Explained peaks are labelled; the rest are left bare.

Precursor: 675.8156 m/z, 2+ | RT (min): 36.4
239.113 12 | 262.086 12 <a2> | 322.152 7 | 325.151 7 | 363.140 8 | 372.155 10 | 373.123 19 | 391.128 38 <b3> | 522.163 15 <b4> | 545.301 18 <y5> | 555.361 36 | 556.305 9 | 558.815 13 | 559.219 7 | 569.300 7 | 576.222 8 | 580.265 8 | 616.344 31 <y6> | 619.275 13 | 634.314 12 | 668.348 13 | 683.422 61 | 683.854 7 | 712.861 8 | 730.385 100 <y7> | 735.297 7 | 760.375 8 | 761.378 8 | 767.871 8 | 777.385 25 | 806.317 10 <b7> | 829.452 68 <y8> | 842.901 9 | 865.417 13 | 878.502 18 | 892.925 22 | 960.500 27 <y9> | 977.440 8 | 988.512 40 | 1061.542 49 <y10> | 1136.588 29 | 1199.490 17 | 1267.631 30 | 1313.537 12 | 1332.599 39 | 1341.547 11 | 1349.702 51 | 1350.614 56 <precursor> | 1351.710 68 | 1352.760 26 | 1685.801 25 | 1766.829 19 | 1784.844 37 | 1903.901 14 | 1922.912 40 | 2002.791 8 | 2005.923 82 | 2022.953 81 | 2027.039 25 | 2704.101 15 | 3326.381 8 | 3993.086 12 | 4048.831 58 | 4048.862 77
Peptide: C(cam)ETMVNAEALGR
P(correct): 99%
Alternative assignments: none close
Modifications: carbamidomethylation on C1
Molecular formula: C53H91N17O20S2
Calculated monoisotopic mass: 1349.6068 Da
Precursor mass error: +7.3 ppm
Bond coverage: 6 of 11
Measured neutral mass: 1349.617 Da
Order not fixed by the main ion series: C1-E2, E8-R12

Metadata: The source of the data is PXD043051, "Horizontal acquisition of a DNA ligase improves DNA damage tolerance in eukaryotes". The origin of the sample is Adineta vaga. Protein digestion was performed with trypsin. The data come from timsTOF Pro.